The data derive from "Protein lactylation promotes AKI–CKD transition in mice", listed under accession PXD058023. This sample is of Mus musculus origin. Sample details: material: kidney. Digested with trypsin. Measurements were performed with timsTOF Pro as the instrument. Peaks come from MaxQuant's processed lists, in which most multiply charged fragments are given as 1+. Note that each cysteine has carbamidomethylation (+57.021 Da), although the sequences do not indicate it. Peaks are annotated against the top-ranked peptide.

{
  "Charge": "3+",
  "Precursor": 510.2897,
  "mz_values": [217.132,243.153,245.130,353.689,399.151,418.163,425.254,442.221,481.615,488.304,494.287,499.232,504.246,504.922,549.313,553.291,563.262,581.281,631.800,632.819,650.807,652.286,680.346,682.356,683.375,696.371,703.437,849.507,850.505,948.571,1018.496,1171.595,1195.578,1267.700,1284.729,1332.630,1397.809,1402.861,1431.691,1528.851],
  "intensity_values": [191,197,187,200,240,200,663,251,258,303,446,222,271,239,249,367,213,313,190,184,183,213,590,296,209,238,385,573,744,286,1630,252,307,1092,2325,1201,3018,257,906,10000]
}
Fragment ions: 488.304 y4 | 849.507 y6 +FK(+86.04) | 425.254 y6++ | 948.571 y7 +V | 1284.729 y10 +QHA | 1397.809 y11 +I | 245.130 b2 +MI | 581.281 b5 +QHA | 680.346 b6 +V | 1267.700 y10-NH3 | 563.262 b5-H2O | 217.132 a2 | 553.291 a5 | 1528.851 p
Possible peptides:
  MIQHAVFK(+86.04)ELVK | weak, 40%